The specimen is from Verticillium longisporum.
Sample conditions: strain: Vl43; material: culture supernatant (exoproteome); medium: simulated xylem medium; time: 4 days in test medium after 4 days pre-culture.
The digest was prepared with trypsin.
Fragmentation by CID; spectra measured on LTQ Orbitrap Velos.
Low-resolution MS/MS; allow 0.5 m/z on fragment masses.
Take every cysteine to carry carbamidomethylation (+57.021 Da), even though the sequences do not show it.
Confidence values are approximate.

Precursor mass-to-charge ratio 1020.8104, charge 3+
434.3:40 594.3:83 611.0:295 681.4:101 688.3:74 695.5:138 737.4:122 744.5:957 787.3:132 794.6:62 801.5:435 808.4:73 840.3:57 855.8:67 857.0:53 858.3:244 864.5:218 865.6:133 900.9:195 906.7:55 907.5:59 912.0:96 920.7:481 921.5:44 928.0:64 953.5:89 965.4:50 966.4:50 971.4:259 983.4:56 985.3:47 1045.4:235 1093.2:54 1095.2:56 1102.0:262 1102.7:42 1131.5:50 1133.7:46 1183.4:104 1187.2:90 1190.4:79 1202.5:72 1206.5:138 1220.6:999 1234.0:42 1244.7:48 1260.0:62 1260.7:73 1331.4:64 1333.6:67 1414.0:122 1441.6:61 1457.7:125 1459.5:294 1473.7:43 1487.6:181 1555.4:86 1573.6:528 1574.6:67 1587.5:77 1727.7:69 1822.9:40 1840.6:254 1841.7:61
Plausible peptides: unknown
Measured neutral mass: 3059.409 Da